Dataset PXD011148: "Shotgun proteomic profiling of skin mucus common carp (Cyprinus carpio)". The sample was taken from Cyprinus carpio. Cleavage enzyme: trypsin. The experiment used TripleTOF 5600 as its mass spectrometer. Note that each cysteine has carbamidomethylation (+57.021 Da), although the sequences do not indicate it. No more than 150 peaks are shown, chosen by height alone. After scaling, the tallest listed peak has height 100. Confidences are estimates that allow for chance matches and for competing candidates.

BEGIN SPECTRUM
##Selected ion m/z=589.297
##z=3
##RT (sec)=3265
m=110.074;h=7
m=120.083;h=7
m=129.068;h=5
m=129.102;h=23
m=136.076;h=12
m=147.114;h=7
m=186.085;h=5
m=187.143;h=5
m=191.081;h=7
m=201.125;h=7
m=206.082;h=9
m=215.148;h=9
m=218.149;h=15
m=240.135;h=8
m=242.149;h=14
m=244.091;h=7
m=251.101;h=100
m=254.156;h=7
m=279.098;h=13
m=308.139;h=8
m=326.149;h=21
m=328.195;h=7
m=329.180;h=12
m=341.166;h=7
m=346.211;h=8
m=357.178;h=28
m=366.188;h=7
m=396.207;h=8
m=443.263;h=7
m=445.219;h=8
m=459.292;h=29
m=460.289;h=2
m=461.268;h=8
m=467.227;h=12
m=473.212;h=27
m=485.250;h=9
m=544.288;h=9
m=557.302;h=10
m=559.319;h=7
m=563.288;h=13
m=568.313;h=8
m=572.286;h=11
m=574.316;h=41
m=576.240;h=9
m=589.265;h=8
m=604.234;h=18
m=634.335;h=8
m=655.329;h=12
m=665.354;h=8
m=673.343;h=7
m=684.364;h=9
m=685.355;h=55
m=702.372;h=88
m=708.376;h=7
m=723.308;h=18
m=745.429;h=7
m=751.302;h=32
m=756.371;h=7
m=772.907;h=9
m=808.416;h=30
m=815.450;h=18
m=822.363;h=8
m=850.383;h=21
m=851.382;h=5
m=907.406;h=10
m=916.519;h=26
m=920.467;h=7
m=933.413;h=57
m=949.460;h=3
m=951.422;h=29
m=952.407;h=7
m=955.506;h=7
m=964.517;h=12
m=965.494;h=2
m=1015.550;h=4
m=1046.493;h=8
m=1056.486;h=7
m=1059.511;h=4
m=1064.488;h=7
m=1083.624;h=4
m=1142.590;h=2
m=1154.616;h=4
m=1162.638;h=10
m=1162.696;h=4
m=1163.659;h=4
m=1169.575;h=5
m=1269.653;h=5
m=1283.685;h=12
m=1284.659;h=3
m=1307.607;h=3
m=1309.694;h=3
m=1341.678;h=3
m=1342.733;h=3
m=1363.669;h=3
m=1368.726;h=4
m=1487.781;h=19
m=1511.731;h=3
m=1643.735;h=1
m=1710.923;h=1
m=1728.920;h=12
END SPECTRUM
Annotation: y1 = 147.114, y2 = 218.149, y3 = 346.211, y4 = 459.292, y5 = 574.316, y6 = 702.372, y7 = 815.450, y8 = 916.519, y10 = 1162.638, y13 = 1487.781, b2 = 279.098, b5 = 604.234, b6 = 751.302, b7 = 850.383, b8 = 951.422, b9 = 1064.488, b11 = 1307.607, y1-H2O = 129.102, y2-NH3 = 201.125, y3-H2O = 328.195, y3-NH3 = 329.180, y5-NH3 = 557.302, y6-H2O = 684.364, y6-NH3 = 685.355, b8-H2O = 933.413, b9-H2O = 1046.493, a2 = 251.101, a5 = 576.240, a6 = 723.308, IQ internal = 242.149, QD internal = 244.091, IQD internal = 357.178, STHF internal = 473.212, THFV internal = 485.250, imm(H) = 110.074, imm(F) = 120.083, imm(Y) = 136.076, b7 iso1 = 851.382
Proposed peptides:
- DYSTHFVTIQDLQAK	99%
Modifications: none
Calculated mass: 1764.8683 Da
Intensity explained: 65%
Bonds covered: 11 of 14
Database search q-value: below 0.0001
Protein match: Keratin, type 1, gene 19d (LOC109112081, A0A8C1QX93)
Location: 119-133
Order taken from the database: D1-Y2, S3-H5